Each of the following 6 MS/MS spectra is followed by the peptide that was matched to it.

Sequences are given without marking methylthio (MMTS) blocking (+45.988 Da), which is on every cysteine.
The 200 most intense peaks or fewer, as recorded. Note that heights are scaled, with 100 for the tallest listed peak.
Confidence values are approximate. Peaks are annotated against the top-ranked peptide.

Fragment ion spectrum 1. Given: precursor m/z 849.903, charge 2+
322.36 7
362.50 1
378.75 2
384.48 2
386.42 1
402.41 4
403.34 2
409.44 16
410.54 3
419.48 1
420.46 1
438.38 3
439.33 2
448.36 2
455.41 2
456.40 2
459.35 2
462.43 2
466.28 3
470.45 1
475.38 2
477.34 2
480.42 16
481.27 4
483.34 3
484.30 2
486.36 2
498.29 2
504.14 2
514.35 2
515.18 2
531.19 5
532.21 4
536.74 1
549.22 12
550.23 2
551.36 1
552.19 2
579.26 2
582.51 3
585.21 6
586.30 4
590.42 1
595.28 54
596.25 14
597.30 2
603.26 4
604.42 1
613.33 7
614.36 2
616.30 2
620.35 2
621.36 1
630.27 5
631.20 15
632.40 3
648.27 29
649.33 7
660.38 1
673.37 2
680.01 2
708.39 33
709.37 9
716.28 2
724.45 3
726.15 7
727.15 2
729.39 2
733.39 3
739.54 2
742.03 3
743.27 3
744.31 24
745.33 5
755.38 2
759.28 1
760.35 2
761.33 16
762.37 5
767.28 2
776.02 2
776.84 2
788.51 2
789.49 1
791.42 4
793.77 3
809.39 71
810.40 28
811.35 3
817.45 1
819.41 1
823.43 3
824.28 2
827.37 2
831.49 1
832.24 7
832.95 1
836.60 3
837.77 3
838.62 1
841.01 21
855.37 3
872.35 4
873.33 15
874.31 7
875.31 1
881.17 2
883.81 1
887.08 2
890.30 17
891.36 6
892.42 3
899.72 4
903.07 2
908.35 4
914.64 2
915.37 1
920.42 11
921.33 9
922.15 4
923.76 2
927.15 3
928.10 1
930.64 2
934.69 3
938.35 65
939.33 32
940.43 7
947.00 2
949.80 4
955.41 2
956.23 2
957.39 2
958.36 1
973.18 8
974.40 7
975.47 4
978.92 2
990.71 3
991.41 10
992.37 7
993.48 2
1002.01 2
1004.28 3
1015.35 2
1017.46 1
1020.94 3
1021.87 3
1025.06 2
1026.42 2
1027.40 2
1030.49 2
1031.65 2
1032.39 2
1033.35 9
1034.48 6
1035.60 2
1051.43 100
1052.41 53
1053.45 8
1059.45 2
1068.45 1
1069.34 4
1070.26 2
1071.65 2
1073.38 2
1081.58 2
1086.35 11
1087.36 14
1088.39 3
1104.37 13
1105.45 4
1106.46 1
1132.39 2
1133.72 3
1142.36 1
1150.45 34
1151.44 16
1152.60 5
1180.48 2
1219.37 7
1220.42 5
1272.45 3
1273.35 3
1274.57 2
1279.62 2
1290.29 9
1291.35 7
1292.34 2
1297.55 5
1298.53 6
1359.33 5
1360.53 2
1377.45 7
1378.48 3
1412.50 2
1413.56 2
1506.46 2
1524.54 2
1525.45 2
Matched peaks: 409.44 (y3 +SFR) | 480.42 (y4 +A) | 595.28 (y5 +D) | 708.39 (y6 +L) | 809.39 (y7 +T) | 938.35 (y8 +E) | 1051.43 (y9 +L) | 1150.45 (y10 +V) | 549.22 (b5) | 648.27 (b6 +V) | 761.33 (b7 +L) | 890.30 (b8 +E) | 991.41 (b9 +T) | 1104.37 (b10 +L) | 1524.54 (b14) | 791.42 (y7-H2O) | 920.42 (y8-H2O) | 531.19 (b5-H2O) | 630.27 (b6-H2O) | 631.20 (b6-NH3) | 743.27 (b7-H2O) | 744.31 (b7-NH3) | 872.35 (b8-H2O) | 873.33 (b8-NH3) | 1086.35 (b10-H2O) | 1087.36 (b10-NH3) | 841.01 (parent-H2O++) | 410.54 (y3 isotope) | 481.27 (y4 isotope) | 550.23 (b5 isotope) | 596.25 (y5 isotope) | 632.40 (b6-NH3 isotope) | 709.37 (y6 isotope) | 745.33 (b7-NH3 isotope) | 762.37 (b7 isotope) | 810.40 (y7 isotope) | 874.31 (b8-NH3 isotope) | 891.36 (b8 isotope) | 939.33 (y8 isotope) | 992.37 (b9 isotope) | 1052.41 (y9 isotope) | 1088.39 (b10-NH3 isotope) | 1105.45 (b10 isotope) | 1151.44 (y10 isotope) | 1525.45 (b14 isotope)
First choice: GNDDFVLETLDASFR
Probability: 99%
Cleavages seen: 9 of 14
Order not shown by the fragments: G1-F5, S13-F14

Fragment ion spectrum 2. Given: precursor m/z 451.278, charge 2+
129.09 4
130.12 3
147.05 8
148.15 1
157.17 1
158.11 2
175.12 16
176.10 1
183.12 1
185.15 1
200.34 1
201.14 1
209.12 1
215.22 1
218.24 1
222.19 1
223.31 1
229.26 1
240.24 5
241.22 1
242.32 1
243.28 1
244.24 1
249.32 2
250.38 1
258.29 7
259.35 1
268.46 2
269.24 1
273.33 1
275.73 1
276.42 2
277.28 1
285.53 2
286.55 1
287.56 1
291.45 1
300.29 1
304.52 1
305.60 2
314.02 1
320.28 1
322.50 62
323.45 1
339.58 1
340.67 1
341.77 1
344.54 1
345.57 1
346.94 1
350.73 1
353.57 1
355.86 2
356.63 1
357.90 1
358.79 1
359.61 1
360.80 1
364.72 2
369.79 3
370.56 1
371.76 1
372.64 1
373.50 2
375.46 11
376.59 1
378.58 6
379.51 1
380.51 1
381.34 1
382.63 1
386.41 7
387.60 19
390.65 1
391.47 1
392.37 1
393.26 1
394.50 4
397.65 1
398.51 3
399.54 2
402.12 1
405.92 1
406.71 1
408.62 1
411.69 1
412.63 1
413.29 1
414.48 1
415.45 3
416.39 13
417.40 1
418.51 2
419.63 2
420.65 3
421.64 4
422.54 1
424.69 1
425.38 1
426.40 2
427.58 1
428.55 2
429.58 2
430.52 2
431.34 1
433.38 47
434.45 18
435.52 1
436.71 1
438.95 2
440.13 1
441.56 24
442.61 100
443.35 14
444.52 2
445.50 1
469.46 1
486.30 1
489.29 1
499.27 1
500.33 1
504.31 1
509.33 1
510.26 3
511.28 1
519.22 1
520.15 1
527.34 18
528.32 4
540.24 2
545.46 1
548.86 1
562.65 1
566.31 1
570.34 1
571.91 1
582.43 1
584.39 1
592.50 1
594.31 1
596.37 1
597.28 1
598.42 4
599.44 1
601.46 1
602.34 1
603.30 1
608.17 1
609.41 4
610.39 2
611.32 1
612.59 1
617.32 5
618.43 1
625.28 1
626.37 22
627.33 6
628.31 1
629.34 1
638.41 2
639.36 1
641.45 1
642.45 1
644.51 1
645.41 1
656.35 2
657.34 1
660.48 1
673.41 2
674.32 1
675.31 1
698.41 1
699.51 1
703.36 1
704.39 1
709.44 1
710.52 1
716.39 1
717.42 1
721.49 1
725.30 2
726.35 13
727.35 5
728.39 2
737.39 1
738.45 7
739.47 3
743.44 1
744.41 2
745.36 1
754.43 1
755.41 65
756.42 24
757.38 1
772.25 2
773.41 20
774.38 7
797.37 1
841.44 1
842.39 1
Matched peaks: 147.05 (y1 +K) | 617.32 (y5) | 773.41 (y6 +R) | 387.60 (y6++) | 527.34 (b4) | 626.37 (b5 +V) | 755.41 (b6 +E) | 129.09 (y1-H2O) | 510.26 (b4-NH3) | 609.41 (b5-NH3) | 738.45 (b6-NH3) | 598.42 (a5) | 442.61 (parent-H2O++) | 511.28 (b4-NH3 isotope) | 528.32 (b4 isotope) | 610.39 (b5-NH3 isotope) | 618.43 (y5 isotope) | 627.33 (b5 isotope) | 739.47 (b6-NH3 isotope) | 774.38 (y6 isotope)
First choice: KRLEVEK
Probability: 99%
Cleavages seen: 5 of 6
Order not shown by the fragments: L3-E4

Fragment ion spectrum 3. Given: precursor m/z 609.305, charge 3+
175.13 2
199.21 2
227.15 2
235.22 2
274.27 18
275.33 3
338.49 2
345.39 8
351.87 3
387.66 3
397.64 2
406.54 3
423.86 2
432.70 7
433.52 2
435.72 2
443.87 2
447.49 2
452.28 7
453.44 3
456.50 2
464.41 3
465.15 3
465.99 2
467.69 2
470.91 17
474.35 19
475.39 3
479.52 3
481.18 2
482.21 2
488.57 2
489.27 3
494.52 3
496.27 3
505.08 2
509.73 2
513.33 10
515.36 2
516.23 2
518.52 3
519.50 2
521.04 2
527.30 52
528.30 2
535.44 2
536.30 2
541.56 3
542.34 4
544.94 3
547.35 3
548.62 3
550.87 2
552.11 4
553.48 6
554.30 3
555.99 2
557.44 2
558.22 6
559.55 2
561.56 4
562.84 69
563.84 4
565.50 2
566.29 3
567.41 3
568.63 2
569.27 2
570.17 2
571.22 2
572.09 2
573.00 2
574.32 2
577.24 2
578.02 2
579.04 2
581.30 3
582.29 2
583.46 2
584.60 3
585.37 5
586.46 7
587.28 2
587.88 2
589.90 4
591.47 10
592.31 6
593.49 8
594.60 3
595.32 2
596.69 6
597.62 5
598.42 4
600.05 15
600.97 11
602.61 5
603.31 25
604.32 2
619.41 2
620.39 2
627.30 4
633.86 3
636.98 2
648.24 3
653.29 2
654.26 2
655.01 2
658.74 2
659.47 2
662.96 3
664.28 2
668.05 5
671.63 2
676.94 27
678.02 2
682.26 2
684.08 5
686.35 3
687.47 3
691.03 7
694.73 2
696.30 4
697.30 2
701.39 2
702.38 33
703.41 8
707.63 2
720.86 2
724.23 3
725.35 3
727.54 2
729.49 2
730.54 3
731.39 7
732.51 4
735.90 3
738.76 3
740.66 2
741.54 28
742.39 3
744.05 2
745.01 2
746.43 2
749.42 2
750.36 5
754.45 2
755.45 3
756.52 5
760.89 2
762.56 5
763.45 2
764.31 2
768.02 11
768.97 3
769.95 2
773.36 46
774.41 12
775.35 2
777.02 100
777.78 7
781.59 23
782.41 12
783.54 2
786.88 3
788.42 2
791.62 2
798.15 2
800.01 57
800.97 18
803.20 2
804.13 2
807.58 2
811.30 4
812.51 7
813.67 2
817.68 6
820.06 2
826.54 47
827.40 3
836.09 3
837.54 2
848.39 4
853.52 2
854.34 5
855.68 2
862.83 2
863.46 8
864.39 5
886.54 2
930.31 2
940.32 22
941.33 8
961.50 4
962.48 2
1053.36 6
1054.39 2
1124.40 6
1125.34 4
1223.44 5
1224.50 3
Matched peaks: 274.27 (y2 +VR) | 345.39 (y3 +A) | 474.35 (y4 +E) | 603.31 (y5 +E) | 702.38 (y6 +V) | 773.36 (y7 +A) | 886.54 (y8 +I) | 452.28 (b4) | 696.30 (b6 +PF) | 811.30 (b7 +D) | 940.32 (b8 +E) | 470.91 (b8++) | 527.30 (b9++ +I) | 562.84 (b10++ +A) | 676.94 (b12++ +VE) | 741.54 (b13++ +E) | 777.02 (b14++ +A) | 826.54 (b15++ +V) | 768.02 (b14-H2O++) | 453.44 (b4 isotope) | 475.39 (y4 isotope) | 604.32 (y5 isotope) | 697.30 (b6 isotope) | 703.41 (y6 isotope) | 774.41 (y7 isotope) | 941.33 (b8 isotope)
First choice: HSLNPFDEIAVEEAVR
Probability: 99%
Cleavages seen: 11 of 15
Order not shown by the fragments: H1-N4, P5-F6

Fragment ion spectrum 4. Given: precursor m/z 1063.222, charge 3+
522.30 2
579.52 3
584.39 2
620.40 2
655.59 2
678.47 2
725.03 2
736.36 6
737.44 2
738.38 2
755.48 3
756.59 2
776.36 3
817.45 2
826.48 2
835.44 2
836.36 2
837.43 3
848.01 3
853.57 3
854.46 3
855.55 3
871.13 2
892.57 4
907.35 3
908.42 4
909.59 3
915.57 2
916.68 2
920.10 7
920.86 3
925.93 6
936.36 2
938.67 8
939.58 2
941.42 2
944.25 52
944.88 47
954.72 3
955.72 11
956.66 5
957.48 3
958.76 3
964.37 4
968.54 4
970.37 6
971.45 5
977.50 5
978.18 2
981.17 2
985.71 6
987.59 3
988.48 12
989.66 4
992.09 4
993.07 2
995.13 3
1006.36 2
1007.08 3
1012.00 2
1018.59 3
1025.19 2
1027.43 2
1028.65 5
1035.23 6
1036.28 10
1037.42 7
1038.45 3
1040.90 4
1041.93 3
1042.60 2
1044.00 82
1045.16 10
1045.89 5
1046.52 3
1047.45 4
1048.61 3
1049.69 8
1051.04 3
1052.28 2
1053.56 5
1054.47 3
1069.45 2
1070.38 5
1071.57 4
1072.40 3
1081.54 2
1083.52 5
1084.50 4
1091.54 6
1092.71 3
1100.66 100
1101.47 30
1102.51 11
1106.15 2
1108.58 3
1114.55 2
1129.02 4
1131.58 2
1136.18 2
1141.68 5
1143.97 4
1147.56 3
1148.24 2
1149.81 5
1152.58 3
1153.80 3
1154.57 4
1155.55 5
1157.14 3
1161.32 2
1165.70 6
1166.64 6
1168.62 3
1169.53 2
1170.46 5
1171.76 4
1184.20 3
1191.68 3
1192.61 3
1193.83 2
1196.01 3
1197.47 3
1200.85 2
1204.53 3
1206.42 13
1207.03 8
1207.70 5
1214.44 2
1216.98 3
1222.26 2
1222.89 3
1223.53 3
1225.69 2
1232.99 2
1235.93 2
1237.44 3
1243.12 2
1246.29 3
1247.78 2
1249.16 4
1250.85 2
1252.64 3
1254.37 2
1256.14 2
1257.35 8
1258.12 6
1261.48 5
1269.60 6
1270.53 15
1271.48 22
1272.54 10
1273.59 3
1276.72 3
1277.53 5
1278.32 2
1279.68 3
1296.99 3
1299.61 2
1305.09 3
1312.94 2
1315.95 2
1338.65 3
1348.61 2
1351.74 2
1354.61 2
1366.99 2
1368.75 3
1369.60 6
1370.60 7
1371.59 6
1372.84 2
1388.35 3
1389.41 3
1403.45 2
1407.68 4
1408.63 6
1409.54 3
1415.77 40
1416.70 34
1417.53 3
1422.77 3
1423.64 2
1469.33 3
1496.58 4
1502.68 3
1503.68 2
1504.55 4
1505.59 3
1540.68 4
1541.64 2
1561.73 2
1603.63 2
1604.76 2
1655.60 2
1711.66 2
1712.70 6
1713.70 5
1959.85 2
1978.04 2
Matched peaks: 1147.56 (y11) | 1204.53 (y12 +G) | 1502.68 (y15 +LQG) | 944.88 (y19++) | 1044.00 (y21++ +PT) | 1100.66 (y22++ +I) | 1207.03 (y24++ +LV) | 776.36 (b7) | 988.48 (b9 +LV) | 989.66 (b9 isotope) | 1503.68 (y15 isotope)
First choice: VSQFTNVLVIPTPGMTLQGGPASDVVGFNNK
Probability: 90%
Cleavages seen: 7 of 30
Order not shown by the fragments: V1-V7, L8-V9, P11-T12, P13-T16, L17-G19, P21-K31

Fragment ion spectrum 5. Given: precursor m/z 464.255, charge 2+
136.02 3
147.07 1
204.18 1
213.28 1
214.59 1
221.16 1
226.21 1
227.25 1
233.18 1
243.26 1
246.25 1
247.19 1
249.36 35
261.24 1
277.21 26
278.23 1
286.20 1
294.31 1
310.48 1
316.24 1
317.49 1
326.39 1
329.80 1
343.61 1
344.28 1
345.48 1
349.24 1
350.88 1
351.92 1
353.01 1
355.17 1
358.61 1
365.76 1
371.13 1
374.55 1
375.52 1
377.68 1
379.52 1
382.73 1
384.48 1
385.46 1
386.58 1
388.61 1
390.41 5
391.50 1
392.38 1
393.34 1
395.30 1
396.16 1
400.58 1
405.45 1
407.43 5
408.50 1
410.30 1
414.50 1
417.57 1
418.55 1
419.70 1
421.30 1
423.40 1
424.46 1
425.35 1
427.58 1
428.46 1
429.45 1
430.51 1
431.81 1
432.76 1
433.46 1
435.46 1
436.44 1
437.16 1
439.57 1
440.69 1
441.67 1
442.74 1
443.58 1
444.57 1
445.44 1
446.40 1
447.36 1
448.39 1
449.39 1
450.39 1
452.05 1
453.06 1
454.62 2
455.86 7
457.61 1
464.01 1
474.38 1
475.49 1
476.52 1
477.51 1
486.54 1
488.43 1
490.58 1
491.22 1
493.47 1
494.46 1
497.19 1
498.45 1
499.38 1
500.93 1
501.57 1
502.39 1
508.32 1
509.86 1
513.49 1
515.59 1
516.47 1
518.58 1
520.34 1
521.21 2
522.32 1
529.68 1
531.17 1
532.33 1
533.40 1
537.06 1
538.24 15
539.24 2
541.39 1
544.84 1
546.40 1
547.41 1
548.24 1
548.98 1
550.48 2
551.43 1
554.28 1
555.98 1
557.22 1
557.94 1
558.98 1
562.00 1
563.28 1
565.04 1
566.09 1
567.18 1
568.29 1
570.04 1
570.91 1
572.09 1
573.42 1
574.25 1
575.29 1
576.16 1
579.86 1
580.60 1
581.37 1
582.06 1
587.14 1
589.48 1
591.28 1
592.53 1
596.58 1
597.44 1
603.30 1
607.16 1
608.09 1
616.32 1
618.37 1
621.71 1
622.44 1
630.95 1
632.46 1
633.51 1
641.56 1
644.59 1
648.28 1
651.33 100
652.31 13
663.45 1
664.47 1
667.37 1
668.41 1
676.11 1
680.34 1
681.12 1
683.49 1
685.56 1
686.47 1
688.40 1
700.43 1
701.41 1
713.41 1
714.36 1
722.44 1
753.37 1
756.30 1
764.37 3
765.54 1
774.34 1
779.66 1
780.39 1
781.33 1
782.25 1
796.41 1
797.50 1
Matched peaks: 538.24 (y4) | 651.33 (y5 +I) | 764.37 (y6 +L) | 277.21 (b2 +YL) | 390.41 (b3 +I) | 249.36 (a2) | 391.50 (b3 isotope) | 539.24 (y4 isotope) | 652.31 (y5 isotope) | 765.54 (y6 isotope)
First choice: YLIMPYK
Probability: 99%
Cleavages seen: 3 of 6
Order not shown by the fragments: M4-K7

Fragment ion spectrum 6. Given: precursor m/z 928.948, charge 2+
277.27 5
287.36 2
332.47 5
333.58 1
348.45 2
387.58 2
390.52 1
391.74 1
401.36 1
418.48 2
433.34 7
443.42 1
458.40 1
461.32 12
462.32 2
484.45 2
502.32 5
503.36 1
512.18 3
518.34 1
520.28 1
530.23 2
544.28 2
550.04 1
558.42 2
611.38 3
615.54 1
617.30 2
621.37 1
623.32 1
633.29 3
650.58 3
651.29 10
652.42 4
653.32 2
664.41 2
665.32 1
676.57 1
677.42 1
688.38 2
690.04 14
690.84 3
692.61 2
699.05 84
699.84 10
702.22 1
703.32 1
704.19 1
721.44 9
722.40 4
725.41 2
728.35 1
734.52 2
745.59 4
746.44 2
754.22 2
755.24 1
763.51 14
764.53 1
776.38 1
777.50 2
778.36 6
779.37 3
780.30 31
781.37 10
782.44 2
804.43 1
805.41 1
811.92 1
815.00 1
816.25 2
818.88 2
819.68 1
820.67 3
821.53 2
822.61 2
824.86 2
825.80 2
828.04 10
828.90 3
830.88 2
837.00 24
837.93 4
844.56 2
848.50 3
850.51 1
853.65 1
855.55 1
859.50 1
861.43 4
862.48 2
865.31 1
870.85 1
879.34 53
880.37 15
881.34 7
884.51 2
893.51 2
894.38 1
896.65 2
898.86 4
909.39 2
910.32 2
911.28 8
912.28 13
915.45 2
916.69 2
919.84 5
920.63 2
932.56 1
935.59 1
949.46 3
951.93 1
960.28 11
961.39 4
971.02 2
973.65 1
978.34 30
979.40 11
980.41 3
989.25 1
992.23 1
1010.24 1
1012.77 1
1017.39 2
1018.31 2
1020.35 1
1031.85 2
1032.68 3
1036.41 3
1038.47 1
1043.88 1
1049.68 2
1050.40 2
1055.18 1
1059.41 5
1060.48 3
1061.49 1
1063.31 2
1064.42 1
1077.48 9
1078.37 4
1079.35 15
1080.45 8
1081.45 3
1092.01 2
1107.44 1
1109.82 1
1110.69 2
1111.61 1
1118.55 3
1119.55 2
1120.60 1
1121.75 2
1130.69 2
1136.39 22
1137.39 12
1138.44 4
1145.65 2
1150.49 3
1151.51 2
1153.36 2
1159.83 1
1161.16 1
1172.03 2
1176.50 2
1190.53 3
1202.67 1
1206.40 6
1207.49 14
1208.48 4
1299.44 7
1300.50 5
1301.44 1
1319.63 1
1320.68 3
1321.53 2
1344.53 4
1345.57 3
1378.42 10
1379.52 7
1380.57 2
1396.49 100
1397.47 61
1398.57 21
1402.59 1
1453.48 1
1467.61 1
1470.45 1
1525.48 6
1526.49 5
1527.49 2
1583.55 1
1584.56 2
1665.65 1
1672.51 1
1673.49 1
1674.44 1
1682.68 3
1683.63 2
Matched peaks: 502.32 (y4) | 651.29 (y5 +C) | 780.30 (y6 +E) | 1079.35 (y9 +TVV) | 1136.39 (y10 +G) | 1299.44 (y11 +Y) | 1396.49 (y12 +P) | 699.05 (y12++) | 763.51 (y13++ +E) | 837.00 (y14++ +F) | 461.32 (b4) | 721.44 (b6 +PY) | 778.36 (b7 +G) | 1077.48 (b10 +TVV) | 1206.40 (b11 +E) | 1682.68 (b15) | 633.29 (y5-H2O) | 1118.55 (y10-H2O) | 1378.42 (y12-H2O) | 690.04 (y12-H2O++) | 828.04 (y14-H2O++) | 1059.41 (b10-H2O) | 879.34 (y7 or b8) | 960.28 (b9-H2O or y8-H2O) | 978.34 (y8 or b9) | 462.32 (b4 isotope) | 503.36 (y4 isotope) | 652.42 (y5 isotope) | 722.40 (b6 isotope) | 779.37 (b7 isotope) | 781.37 (y6 isotope) | 1060.48 (b10-H2O isotope) | 1078.37 (b10 isotope) | 1080.45 (y9 isotope) | 1119.55 (y10-H2O isotope) | 1137.39 (y10 isotope) | 1300.50 (y11 isotope) | 1397.47 (y12 isotope) | 1683.63 (b15 isotope)
First choice: ALFEPYGTVVECDIVR
Probability: 99%
Cleavages seen: 10 of 15
Order not shown by the fragments: A1-L2, T8-V10, D13-V15

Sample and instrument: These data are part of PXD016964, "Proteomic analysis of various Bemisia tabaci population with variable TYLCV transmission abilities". The sample analysed here came from Bemisia tabaci. Experimental condition: material: whole adult insects; medium: cotton seedlings. Proteolytic enzyme: trypsin. Acquired on LTQ Orbitrap Velos. The fragment scans are low resolution (about ±0.5 m/z).